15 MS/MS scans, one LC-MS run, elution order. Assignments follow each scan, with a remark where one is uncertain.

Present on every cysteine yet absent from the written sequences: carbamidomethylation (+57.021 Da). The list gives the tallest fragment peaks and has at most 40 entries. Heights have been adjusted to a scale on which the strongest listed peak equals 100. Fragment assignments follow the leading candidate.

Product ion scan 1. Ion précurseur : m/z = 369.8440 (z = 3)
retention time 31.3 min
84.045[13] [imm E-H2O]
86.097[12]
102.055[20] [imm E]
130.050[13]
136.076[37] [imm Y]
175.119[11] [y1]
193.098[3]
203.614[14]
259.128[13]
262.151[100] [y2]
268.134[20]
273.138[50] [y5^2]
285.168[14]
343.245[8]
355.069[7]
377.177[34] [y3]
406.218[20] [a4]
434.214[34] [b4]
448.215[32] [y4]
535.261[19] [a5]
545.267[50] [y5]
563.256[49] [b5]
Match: GRGYEPADSR
Assignment confidence: 99%
Mass error: -0.3 ppm; Bonds covered: 6 of 9; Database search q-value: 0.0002; Protein match: DNA-directed RNA polymerase subunit alpha (rpoA, Q88QL1); Residues: 148-157; Organism: Pseudomonas putida

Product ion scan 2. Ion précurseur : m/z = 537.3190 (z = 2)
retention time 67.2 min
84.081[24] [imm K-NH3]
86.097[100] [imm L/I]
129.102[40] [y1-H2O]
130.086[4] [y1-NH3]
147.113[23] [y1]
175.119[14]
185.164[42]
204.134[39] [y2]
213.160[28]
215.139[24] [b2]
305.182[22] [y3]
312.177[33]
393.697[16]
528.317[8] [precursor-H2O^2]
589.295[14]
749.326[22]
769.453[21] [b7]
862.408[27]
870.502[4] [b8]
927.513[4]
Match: LTDRIGITGK
Assignment confidence: 90%
Mass error: -0.6 ppm; Bonds covered: 4 of 9; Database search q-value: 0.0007; Protein match: Argininosuccinate lyase (argH, P59618); Residues: 97-106; Organism: Pseudomonas putida

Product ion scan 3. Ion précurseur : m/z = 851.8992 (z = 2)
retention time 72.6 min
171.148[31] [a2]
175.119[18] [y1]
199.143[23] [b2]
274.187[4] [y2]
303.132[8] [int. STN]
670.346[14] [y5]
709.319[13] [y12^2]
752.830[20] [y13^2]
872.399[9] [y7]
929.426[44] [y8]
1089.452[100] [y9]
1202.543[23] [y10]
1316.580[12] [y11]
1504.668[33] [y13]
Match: VVSTNICGSDQHMVR
Assignment confidence: 99%
Mass error: -5.2 ppm; Bonds covered: 10 of 14; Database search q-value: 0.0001

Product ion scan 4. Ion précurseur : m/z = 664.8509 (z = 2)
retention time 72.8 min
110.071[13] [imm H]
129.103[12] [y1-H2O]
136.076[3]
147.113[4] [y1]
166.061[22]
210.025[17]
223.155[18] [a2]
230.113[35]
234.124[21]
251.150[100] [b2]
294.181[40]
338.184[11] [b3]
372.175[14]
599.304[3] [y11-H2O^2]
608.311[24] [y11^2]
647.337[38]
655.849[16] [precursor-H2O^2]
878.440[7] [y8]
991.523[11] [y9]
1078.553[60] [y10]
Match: LHSLTLCNTAAK
Assignment confidence: 90%
Mass error: -3.4 ppm; Bonds covered: 5 of 11; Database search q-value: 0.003; Protein match: 3-oxoadipate enol-lactonase 2 (pcaD, Q88N36); Residues: 112-123; Organism: Pseudomonas putida

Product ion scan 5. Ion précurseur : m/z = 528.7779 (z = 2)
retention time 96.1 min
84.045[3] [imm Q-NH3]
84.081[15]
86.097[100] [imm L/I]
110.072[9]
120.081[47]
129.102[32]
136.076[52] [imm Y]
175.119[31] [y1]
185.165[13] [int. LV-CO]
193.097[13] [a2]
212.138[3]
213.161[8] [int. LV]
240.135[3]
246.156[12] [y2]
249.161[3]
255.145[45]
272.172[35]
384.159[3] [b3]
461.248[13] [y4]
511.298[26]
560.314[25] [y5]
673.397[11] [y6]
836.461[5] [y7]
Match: GYYLVSQAR
Assignment confidence: 99%
Mass error: +1.2 ppm; Bonds covered: 6 of 8; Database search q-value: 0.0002; Protein match: Transcriptional regulator (PP_1393, Q88N23); Residues: 264-272; Organism: Pseudomonas putida

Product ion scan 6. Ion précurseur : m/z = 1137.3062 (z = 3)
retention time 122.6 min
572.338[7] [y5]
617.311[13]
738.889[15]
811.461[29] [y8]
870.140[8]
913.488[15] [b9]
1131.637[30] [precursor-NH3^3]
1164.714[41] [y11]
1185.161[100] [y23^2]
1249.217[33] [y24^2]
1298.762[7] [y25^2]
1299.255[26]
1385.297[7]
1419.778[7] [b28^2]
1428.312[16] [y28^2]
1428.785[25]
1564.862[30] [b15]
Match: LAEQLSTAVKPLANQPAIAEEAPKKPAAPTQVK
Assignment confidence: 90%
Mass error: -0.4 ppm; Bonds covered: 8 of 32; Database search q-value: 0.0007; Protein match: ABC-type transport auxiliary lipoprotein component domain-containing protein (PP_4911, Q88DB6); Residues: 196-228; Organism: Pseudomonas putida

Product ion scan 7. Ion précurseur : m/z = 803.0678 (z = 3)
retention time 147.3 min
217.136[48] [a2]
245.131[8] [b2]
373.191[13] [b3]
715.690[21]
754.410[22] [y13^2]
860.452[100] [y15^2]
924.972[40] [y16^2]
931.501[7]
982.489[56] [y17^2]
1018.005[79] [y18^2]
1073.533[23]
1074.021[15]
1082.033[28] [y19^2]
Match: MLQADEPDTFVLATNRTETVR
Assignment confidence: 90%
Mass error: -1.4 ppm; Bonds covered: 6 of 20; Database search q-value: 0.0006; Protein match: GDP-mannose 4,6-dehydratase (gmd, Q88LX8); Residues: 245-265; Organism: Pseudomonas putida

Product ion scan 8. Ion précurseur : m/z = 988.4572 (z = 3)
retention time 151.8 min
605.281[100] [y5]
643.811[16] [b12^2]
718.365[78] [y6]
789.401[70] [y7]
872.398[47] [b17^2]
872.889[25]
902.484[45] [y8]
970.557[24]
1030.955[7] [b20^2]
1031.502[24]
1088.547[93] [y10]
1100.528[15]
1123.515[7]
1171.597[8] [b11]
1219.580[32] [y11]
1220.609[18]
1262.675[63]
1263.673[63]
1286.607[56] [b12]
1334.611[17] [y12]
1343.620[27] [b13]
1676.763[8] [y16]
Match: GDKVQRGDIMADGPSTDMGELALGQNMR selected as M+1
Assignment confidence: 70%
Other possibilities: GDVVQRSDIMADGPSTDMGELALGQNMR, 20%
The fragments do not clearly separate these candidates.

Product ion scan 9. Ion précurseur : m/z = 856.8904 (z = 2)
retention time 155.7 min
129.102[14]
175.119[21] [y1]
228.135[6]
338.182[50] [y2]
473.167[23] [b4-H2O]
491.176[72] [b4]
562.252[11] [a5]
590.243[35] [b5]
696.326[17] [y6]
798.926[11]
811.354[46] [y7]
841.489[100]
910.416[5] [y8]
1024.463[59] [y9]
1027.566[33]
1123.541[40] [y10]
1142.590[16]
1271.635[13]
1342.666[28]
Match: [-17.0265]-QYTDVVNVDSGVDYR
Assignment confidence: 99%
Mass error: -1.6 ppm; Bonds covered: 8 of 14; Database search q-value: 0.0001; Protein match: Cell division protein ZapE (zapE, Q88NA0); Residues: 188-202; Organism: Pseudomonas putida

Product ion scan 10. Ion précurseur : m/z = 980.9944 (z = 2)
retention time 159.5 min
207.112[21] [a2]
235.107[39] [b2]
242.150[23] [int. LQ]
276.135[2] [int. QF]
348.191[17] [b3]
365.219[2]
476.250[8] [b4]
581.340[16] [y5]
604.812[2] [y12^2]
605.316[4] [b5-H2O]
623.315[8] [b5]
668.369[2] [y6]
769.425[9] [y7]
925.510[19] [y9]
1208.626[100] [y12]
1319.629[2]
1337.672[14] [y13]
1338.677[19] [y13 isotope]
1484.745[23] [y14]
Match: SFLQFEPADGVTSPSLHK selected as M+1
Assignment confidence: 90%
Bonds covered: 9 of 17

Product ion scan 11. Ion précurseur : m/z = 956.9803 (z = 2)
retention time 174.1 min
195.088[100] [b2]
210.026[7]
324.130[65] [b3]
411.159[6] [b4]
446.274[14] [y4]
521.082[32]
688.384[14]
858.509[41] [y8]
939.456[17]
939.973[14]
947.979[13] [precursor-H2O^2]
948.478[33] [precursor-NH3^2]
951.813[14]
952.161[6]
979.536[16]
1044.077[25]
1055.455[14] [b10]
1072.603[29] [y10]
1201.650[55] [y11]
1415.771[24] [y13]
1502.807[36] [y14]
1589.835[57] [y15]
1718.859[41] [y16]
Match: GHESSTLEDVGLEIGLTR
Assignment confidence: 90%
Mass error: -4.0 ppm; Bonds covered: 8 of 17; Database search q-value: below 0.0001; Protein match: RNA polymerase sigma factor RpoS (rpoS, Q88ME8); Residues: 288-305; Organism: Pseudomonas putida

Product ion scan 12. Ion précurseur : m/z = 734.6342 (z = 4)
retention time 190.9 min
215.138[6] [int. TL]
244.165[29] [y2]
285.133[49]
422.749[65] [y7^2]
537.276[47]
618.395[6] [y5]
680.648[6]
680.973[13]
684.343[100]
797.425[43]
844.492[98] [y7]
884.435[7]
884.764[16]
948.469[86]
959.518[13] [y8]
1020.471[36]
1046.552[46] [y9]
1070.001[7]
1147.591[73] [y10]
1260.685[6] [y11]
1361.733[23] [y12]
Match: IANETEDRFVNATLTLTSDPEVFKPK
Assignment confidence: 90%
Mass error: +3.5 ppm; Bonds covered: 8 of 25; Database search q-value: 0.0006; Protein match: DNA helicase-related protein (PP_3691, Q88GN0); Residues: 46-71; Organism: Pseudomonas putida

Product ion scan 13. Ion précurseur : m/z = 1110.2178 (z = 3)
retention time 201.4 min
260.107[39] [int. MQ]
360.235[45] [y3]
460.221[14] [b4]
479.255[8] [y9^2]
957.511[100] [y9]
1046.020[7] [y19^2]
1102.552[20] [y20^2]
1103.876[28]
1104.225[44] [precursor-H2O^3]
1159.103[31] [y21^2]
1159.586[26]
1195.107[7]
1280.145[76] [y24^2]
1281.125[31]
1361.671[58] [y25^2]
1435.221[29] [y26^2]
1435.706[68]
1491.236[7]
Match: SLMQFYGNALLEYNNQGITVDPAKADDGKR
Assignment confidence: 90%
Mass error: +3.7 ppm; Bonds covered: 8 of 29; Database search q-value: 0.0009

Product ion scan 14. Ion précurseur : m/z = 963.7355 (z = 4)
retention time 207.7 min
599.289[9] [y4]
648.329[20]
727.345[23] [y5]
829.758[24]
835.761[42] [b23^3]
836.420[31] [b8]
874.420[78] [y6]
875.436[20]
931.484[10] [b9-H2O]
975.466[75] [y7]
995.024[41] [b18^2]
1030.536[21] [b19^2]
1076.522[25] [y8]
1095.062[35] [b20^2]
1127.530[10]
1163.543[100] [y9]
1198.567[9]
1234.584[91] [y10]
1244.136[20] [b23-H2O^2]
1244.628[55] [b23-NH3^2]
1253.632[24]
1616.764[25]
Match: LSEGLHQAIEAKENLNIQAESQTLASTTFQNYFR
Assignment confidence: 90%
Mass error: +0.1 ppm; Bonds covered: 12 of 33; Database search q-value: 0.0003; Protein match: Protein translocase subunit SecA (secA, Q88N69); Residues: 349-382; Organism: Pseudomonas putida

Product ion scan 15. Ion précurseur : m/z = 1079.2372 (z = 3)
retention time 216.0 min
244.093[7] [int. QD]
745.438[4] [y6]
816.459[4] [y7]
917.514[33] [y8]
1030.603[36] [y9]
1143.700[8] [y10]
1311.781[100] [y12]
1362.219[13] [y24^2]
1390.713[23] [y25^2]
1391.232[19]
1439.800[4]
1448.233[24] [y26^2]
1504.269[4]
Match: LVQDGPEEQLNQTDKTQPAILTASIALWR
Assignment confidence: 90%
Mass error: +0.4 ppm; Bonds covered: 9 of 28; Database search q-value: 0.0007; Protein match: Malonyl CoA-acyl carrier protein transacylase (fabD, Q88LL7); Residues: 48-76; Organism: Pseudomonas putida

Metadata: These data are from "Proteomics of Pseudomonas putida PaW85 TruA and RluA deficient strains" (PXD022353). Taxonomy: Pseudomonas putida KT2440. Experimental condition: strain: PaW85 (KT2440 isogenic); material: whole cells; genotype: truA deletion; medium: M9 glucose + casamino acids; time: mid-log phase. Digest: trypsin. The instrument in this experiment was LTQ Orbitrap XL.